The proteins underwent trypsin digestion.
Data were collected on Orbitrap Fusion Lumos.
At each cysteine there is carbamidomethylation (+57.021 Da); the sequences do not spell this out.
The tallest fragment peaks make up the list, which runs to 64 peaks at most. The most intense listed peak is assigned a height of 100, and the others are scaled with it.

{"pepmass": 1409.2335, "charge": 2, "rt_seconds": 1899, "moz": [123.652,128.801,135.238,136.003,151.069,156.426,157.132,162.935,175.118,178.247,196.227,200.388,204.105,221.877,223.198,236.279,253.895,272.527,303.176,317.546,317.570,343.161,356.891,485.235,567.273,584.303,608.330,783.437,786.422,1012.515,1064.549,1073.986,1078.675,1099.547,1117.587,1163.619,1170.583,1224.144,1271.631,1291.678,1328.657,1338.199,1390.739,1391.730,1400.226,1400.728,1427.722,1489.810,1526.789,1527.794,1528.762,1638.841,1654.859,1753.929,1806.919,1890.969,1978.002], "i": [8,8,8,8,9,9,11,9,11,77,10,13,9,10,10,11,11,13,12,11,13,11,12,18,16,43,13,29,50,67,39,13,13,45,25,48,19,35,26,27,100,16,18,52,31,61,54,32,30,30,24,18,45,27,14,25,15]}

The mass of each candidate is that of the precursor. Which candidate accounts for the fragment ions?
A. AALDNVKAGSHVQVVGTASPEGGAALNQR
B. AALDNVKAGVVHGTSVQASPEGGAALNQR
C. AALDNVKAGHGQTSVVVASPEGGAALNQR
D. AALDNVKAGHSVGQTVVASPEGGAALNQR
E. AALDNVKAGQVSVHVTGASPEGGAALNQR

(A)

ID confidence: secure
Fragment ions: 175.118 [y1], 303.176 [y2], 343.161 [internal LDN], 485.235 [b5], 567.273 [b6-NH3], 584.303 [b6], 783.437 [b8], 786.422 [y8], 1012.515 [y10], 1064.549 [b11], 1099.547 [y11], 1117.587 [y23^2+], 1163.619 [b12], 1170.583 [y12], 1224.144 [y25^2+], 1271.631 [y13], 1291.678 [b13], 1328.657 [y14], 1338.199 [y27^2+], 1390.739 [b14], 1400.226 [p-H2O^2+], 1400.728 [p-NH3^2+], 1427.722 [y15], 1489.810 [b15], 1526.789 [y16], 1527.794 [y16 13C], 1654.859 [y17], 1753.929 [y18], 1890.969 [y19], 1978.002 [y20]